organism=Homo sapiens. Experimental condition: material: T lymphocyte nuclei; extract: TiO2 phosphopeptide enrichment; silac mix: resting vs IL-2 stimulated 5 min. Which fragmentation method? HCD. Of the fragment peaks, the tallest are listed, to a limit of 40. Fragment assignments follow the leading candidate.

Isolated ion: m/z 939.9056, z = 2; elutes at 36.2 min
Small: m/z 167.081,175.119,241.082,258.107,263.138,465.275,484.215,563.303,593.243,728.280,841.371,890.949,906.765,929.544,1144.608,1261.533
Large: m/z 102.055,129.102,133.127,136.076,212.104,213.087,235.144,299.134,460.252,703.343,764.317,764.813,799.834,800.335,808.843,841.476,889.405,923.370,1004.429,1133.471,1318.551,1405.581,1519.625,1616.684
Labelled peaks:
imm. E 102.06
imm. Y 136.08
int. PN 212.10
a2 235.14
int. QE 258.11
b2 263.14
int. PNS 299.13
int. PNSGQ 484.22
y7 703.34
y16-18^2 799.83
y16-17^2 800.34
y16^2 808.84
y9 889.41
y10 1004.43
y11 1133.47
y12 1261.53
y13 1318.55
y14 1405.58
y15 1519.63
y16 1616.68
Call: YVPNSGQEDADRDGIGDA
Reliability: 99%
Error: -3.3 ppm | Cleavages seen: 9 of 17 | Source protein: Thrombospondin-4 (THBS4, P35443) | Residues whose order the peaks leave open: Y1-V2, A10-D11, R12-A18